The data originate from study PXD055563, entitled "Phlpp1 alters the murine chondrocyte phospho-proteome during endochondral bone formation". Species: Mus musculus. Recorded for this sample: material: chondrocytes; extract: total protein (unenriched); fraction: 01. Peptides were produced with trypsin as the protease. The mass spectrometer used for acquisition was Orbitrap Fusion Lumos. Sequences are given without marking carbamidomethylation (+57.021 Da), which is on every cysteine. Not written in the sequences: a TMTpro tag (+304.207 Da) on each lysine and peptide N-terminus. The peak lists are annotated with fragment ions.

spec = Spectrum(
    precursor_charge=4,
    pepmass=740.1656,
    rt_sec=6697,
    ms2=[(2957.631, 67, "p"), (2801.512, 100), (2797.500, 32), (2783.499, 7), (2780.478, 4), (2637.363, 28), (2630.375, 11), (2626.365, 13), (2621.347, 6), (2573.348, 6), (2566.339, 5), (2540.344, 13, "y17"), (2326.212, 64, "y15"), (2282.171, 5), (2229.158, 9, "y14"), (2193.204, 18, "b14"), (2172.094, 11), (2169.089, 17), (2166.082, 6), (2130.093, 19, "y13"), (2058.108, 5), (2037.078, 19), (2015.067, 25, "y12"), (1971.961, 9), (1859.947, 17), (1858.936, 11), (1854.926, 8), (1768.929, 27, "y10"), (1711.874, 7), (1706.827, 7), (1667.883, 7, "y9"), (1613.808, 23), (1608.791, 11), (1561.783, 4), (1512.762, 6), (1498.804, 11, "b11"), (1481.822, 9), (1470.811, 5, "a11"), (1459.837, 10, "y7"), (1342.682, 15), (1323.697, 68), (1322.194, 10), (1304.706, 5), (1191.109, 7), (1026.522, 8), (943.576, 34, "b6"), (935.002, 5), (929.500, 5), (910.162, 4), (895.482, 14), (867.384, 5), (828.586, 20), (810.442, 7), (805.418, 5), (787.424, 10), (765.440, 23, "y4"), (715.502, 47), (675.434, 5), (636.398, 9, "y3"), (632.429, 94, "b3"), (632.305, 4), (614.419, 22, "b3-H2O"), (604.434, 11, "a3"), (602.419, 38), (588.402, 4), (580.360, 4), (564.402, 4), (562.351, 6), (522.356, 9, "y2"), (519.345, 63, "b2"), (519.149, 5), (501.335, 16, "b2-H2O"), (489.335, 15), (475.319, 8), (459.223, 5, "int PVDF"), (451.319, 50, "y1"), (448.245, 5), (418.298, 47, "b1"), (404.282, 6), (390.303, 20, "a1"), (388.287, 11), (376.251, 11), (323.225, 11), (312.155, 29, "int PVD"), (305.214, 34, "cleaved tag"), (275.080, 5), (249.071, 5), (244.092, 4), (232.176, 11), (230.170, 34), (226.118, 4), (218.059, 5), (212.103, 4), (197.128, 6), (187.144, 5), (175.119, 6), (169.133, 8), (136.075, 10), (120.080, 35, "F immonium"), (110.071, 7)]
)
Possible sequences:
1) ITLPVDFVTADKFDENAK with a sodium ion in place of a proton (+21.982 Da) (unlocalised) | 90%
Protein match: Phosphoglycerate kinase 1 (Pgk1, P09411)
Neutral mass: 2956.633 Da